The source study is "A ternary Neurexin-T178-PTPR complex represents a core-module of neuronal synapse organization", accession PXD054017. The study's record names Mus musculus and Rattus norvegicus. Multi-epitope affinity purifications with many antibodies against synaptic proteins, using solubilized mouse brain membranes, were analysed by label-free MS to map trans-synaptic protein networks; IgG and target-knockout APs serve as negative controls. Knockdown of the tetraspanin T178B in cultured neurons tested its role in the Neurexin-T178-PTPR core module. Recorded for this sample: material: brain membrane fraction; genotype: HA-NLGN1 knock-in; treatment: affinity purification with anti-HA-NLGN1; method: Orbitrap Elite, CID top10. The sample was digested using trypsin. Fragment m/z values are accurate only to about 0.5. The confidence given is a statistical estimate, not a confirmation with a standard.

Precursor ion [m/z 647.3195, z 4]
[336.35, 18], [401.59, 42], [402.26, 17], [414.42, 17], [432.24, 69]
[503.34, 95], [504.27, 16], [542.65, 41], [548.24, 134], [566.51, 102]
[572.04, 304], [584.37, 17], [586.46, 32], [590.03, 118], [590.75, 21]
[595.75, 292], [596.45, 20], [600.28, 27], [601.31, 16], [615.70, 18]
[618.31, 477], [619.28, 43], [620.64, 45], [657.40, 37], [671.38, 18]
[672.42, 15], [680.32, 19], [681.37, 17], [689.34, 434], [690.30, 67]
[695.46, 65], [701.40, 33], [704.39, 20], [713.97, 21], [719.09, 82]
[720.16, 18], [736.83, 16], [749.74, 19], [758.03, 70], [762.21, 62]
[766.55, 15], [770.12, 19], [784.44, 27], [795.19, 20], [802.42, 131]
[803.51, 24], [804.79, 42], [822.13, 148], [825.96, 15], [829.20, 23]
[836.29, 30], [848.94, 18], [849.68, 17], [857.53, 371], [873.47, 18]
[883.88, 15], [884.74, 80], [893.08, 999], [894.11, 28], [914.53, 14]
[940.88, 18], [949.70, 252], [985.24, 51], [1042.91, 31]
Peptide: SEIDHVKKQC[Trioxidation]ANLQAAIADAEQR, probability 70%
Precursor neutral mass: 2585.249 Da
Peaks accounted for:
[336.35, 18] = ?, [401.59, 42] = ?, [402.26, 17] = ?, [414.42, 17] = ?, [432.24, 69] = y3+
[503.34, 95] = y4+, [504.27, 16] = y4+ isotope, [542.65, 41] = ?, [548.24, 134] = b14+++, [566.51, 102] = ?
[572.04, 304] = b15+++, [584.37, 17] = ?, [586.46, 32] = ?, [590.03, 118] = ?, [590.75, 21] = ?
[595.75, 292] = b16+++, [596.45, 20] = ?, [600.28, 27] = y5-H2O+, [601.31, 16] = ?, [615.70, 18] = ?
[618.31, 477] = y5+, [619.28, 43] = y5+ isotope, [620.64, 45] = ?, [657.40, 37] = ?, [671.38, 18] = ?
[672.42, 15] = ?, [680.32, 19] = ?, [681.37, 17] = ?, [689.34, 434] = y6+, [690.30, 67] = y6+ isotope
[695.46, 65] = ?, [701.40, 33] = b12++, [704.39, 20] = ?, [713.97, 21] = ?, [719.09, 82] = b20+++
[720.16, 18] = ?, [736.83, 16] = ?, [749.74, 19] = ?, [758.03, 70] = b13++, [762.21, 62] = ?
[766.55, 15] = ?, [770.12, 19] = ?, [784.44, 27] = y7-H2O+, [795.19, 20] = ?, [802.42, 131] = y7+
[803.51, 24] = y7+ isotope, [804.79, 42] = ?, [822.13, 148] = b14++, [825.96, 15] = ?, [829.20, 23] = ?
[836.29, 30] = ?, [848.94, 18] = ?, [849.68, 17] = ?, [857.53, 371] = b15++, [873.47, 18] = ?
[883.88, 15] = ?, [884.74, 80] = ?, [893.08, 999] = b16++, [894.11, 28] = ?, [914.53, 14] = ?
[940.88, 18] = ?, [949.70, 252] = b17++, [985.24, 51] = b18++, [1042.91, 31] = ?